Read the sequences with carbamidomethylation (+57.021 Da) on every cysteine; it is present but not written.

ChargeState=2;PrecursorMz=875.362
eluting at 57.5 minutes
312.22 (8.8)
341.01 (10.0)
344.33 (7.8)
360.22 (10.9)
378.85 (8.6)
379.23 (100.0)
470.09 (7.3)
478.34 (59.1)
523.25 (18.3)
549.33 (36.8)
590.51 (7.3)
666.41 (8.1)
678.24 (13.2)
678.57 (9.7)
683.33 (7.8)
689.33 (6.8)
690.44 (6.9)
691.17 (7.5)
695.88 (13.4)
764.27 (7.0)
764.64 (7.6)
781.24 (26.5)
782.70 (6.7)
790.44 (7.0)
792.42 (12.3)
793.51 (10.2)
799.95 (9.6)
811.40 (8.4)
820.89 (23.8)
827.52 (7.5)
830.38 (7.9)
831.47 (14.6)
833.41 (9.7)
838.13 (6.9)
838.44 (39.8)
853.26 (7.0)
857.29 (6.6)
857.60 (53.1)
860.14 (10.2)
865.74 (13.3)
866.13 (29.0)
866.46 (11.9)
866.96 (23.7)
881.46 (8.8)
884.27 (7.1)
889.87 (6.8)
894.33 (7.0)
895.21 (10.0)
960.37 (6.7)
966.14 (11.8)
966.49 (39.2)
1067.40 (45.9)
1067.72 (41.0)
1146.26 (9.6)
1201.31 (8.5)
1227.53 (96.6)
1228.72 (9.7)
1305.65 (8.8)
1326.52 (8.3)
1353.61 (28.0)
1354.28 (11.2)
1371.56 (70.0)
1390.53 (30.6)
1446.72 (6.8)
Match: TSGNYCTQCEAVGFR
Estimated confidence: 0.99
Modified residues: only the fixed ones
Theoretical neutral mass: 1748.7247 Da
Share of listed intensity explained: 55%
Bonds covered: 9 of 14
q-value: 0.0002
Source protein: Aminopeptidase N (AB1Y20_007280, A0AB34IX24)
Precursor neutral mass: 1748.709 Da
Peak assignments: y3 = 379.23, y10 = 1227.53, b12 = 1371.56, y4 = 478.34, y9 = 1067.40, y7 = 838.44, y8 = 966.49, y5 = 549.33, y11 = 1390.53, b12-H2O = 1353.61, b5 = 523.25, y11^2+ = 695.88, y6 = 678.24, prec-H2O^2+ = 866.46, b4 = 360.22, y10 isotope = 1228.72, b10 = 1201.31, b6 = 683.33, b8-H2O = 894.33

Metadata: The biological source of the sample is Prymnesium parvum. Conditions of this sample: strain: 12B1; material: lyophilized cell pellet; extract: tryptic peptides (urea/SDS lysate). Proteins were digested with trypsin. Acquisition details: instrument Orbitrap Fusion, fragmentation CID. Low-resolution MS/MS; allow 0.5 m/z on fragment masses.